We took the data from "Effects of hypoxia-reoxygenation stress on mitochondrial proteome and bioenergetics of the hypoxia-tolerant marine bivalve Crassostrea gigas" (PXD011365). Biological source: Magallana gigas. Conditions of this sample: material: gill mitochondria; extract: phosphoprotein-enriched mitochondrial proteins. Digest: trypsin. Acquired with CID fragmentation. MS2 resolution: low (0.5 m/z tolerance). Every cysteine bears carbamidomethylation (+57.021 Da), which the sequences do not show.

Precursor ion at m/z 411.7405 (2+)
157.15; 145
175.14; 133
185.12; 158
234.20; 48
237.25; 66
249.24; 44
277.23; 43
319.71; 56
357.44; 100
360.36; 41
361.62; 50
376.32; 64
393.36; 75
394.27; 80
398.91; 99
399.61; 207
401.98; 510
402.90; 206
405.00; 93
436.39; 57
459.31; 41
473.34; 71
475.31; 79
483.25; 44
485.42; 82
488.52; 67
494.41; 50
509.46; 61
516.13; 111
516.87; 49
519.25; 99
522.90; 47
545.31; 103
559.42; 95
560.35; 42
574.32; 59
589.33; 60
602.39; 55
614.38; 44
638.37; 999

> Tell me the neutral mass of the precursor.
Taking the proton mass 1.00728 off the m/z and then multiplying by 2 gives 821.466 Da.

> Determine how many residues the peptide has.
Number of residues: 7.

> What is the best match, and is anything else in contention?
1. ALYQLSK: 95%

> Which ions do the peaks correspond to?
638.37 y5; 185.12 b2; 157.15 a2; 475.31 y4; 589.33 b5; 319.71 y5^2; 234.20 y2; 459.31 b4-NH3

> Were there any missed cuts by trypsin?
Zero.

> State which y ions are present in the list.
y2, y4 and y5.

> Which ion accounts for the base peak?
At m/z 638.37 the ion is y5, which denotes the last 5 residues (YQLSK), charge 1+.

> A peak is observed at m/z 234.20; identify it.
The ion y2 accounts for m/z 234.20: the last 2 residues (SK), charge 1+.